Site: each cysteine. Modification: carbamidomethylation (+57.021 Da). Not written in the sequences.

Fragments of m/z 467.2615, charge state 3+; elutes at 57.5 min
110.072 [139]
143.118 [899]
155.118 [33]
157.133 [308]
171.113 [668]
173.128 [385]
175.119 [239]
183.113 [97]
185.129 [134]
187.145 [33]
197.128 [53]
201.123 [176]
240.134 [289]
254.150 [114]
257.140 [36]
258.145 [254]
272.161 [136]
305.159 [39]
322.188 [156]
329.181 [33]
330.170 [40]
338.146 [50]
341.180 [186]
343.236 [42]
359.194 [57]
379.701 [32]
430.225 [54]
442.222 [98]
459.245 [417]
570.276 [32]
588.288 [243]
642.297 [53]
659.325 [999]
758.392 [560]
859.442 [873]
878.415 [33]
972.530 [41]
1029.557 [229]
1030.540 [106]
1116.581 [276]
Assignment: VALSGLTVAEHFR
Reliability: almost certain
Modified residues: none
Elemental formula: C63H102N18O18
Calculated mass: 1398.7619 Da
Precursor mass error: +0.5 ppm
Intensity explained: 94%
Measured neutral mass: 1398.763 Da
Residues whose order the peaks leave open: V1-A2
Annotated peaks: 110.072 is imm. H, 143.118 is a2, 157.133 is int. AL-CO, 171.113 is b2, 173.128 is int. LS-CO, 175.119 is y1, 183.113 is int. LS-H2O, 185.129 is int. AL, 201.123 is int. LS, 240.134 is int. LSG-H2O, 254.150 is int. ALS-H2O, 258.145 is int. LSG, 272.161 is int. ALS, 305.159 is y2-NH3, 322.188 is y2, 329.181 is int. ALSG, 330.170 is y5(2+), 338.146 is int. AEH, 359.194 is int. SGLT, 379.701 is y6(2+), 430.225 is y7(2+), 442.222 is y3-NH3, 459.245 is y3, 570.276 is y4-H2O, 588.288 is y4, 642.297 is y5-NH3, 659.325 is y5, 758.392 is y6, 859.442 is y7, 972.530 is y8, 1029.557 is y9, 1116.581 is y10

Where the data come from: The sample was taken from Hyphomicrobium sp. MC8b. Sample conditions: strain: MC8b; material: cells; medium: mineral minimal medium; time: exponential phase; genome: PRJEB40967. Proteins were subjected to digestion with trypsin. Data were collected on Q Exactive HF.